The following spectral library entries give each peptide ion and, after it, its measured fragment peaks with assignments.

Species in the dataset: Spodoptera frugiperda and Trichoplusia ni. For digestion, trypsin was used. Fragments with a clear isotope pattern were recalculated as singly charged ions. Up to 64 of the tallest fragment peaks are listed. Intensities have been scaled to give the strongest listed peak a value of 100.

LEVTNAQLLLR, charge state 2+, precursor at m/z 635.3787
110.071=19
120.081=34
127.086=4
129.066=6
129.102=20
130.086=10
136.076=24
143.118=4
147.113=17
158.092=6 <y1-NH3>
169.133=4
173.128=12 <internal VT-CO>
175.090=4
175.119=35 <y1>
183.113=9 <internal VT-H2O>
183.149=6
185.092=4
185.165=9
197.128=7
199.180=12 <internal LL-CO>
201.123=20 <internal VT>
203.084=5
211.144=6
213.087=7
213.160=5
215.139=74 <a2>
216.098=6 <internal TN>
227.175=12 <internal LL>
229.118=7 <internal EV>
234.124=4
242.149=5 <internal QL>
243.134=100 <b2>
246.144=4
254.146=11
260.196=7
271.175=5 <y2-NH3>
278.114=8
288.202=13 <y2>
310.176=22
312.154=5
318.188=8
319.110=4
326.171=15
342.201=7 <b3>
346.181=8
375.200=8
392.182=4
401.286=13 <y3>
409.215=4
472.277=11
480.258=5
514.370=16 <y4>
520.315=19
609.300=7
625.408=4 <y5-NH3>
642.428=24 <y5>
713.466=29 <y6>
779.364=5
827.507=47 <y7>
911.526=7 <y8-NH3>
928.556=80 <y8>
1010.606=4 <y9-NH3>
1027.624=62 <y9>
1156.669=9 <y10>
Certainty: firm, 99%

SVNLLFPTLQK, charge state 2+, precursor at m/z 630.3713
110.072=13
115.087=13
120.081=68 <imm(F)>
129.102=57 <y1-H2O>
130.086=30 <y1-NH3>
136.076=33
141.102=9
147.113=39 <y1>
157.097=12
159.092=7
159.113=100 <a2>
169.097=8 <b2-H2O>
169.134=8
171.113=7 <internal PT-CO>
174.055=10
175.119=26
181.097=9 <internal PT-H2O>
183.113=10
185.092=12
185.164=8
186.123=11
187.108=56 <b2>
187.143=9
199.108=13 <internal PT>
199.181=25 <internal LL-CO>
200.139=49 <internal NL-CO>
201.124=8
204.134=28
227.103=7
227.175=24 <internal LL>
228.134=28 <internal NL>
233.164=13 <internal LF-CO>
240.135=12
242.150=7 <internal LQ>
256.130=13
258.144=25 <y2-NH3>
261.159=13 <internal LF>
267.243=15
275.172=30 <y2>
294.182=14 <internal PTL-H2O>
295.238=15
301.151=80 <b3>
312.192=7 <internal PTL>
316.129=7
327.166=17
329.219=12
341.219=19 <internal NLL>
377.203=7
380.173=8
386.243=20 <a4>
388.256=18 <y3>
389.215=7
414.235=17 <b4>
440.248=21 <internal PTLQ>
454.151=10
489.297=11
504.241=7
539.244=22
586.357=85 <y5>
638.257=7
674.347=8
733.425=64 <y6>
739.310=8
846.509=26 <y7>
Certainty: firm, 99%